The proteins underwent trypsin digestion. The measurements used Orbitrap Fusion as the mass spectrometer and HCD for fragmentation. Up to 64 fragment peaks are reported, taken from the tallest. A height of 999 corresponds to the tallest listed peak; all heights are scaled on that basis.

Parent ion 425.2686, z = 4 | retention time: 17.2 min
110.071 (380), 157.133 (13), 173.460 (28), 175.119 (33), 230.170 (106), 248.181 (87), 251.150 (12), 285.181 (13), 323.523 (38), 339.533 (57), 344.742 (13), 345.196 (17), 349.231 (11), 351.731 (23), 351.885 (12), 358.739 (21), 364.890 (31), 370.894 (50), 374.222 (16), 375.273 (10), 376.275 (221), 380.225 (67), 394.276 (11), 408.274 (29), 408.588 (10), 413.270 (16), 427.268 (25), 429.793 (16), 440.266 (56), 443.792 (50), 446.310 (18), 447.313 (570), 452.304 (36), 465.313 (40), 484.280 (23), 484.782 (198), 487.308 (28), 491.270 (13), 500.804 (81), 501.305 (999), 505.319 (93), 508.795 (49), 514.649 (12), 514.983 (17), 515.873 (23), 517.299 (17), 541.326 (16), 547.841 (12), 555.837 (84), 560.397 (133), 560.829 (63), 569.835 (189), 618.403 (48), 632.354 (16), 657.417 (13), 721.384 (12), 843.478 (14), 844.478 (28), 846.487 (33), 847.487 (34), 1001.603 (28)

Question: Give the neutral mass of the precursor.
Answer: 1697.045 Da; that is (m/z − 1.00728) times 4.

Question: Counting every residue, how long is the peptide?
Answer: Length: 9 residues.

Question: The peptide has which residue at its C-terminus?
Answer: K = lysine.

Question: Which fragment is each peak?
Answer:
376.275 y1 +K[+229.1629]
447.313 y2 +A
560.397 y3 +L
349.231 y4++ +H
345.196 b1 +[+229.1629]-D
351.731 b2++ +K[+229.1629]
408.274 b3++ +L
443.792 b4++ +A
1001.603 b5 +D
501.305 b5++
569.835 b6++ +H
380.225 b6+++
560.829 b6-H2O++
251.150 HL internal
657.417 K[+229.1629]LAD internal
110.071 imm H
230.170 intact tag

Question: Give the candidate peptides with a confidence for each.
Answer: [+229.1629]-DK[+229.1629]LADHLAK[+229.1629] (99%)

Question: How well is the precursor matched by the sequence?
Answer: The theoretical m/z is 425.2684, which gives an error of +0.5 ppm.

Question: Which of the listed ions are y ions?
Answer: y1, y2, y3 and y4.

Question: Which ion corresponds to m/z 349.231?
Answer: m/z 349.231 = y4++; the last 4 residues (HLAK), charge 2+.